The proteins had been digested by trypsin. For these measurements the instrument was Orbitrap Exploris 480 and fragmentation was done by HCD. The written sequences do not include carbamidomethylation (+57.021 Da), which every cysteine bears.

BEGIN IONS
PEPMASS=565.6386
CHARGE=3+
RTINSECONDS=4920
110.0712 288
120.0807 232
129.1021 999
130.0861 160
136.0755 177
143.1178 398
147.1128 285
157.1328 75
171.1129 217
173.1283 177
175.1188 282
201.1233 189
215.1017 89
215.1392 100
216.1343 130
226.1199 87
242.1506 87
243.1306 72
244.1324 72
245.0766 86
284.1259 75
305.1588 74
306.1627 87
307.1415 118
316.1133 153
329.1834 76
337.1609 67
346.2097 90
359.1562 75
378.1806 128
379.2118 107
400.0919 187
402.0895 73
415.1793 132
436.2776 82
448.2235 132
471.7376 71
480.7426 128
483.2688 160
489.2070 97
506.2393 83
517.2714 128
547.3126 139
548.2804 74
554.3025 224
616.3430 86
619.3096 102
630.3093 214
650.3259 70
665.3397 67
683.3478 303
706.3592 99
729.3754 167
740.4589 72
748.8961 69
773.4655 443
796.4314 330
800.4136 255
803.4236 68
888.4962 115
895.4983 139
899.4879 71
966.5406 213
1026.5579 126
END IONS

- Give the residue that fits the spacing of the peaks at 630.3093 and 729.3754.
  Observed difference: 99.0661. Matching residue: valine (V). Residue mass: 99.0684.

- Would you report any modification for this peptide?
  Yes, it has deamidation on Q11.

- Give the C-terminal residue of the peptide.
  K, lysine.

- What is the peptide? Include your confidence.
  SKVDEAVAVLQ(deam)AHQAK (confident, 99%)

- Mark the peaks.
  110.07 -> immonium H; 129.10 -> y1-18; 130.09 -> y1-17; 147.11 -> y1; 201.12 -> y2-17; 216.13 -> b2; 242.15 -> internal AVA; 307.14 -> b6-17(2+); 316.11 -> internal DEA; 329.18 -> y3-17; 337.16 -> internal AHQ; 346.21 -> y3; 415.18 -> internal VDEA; 483.27 -> y4; 554.30 -> y5; 630.31 -> b6; 683.35 -> y6; 729.38 -> b7; 796.43 -> y7; 800.41 -> b8; 895.50 -> y8; 899.49 -> b9; 966.54 -> y9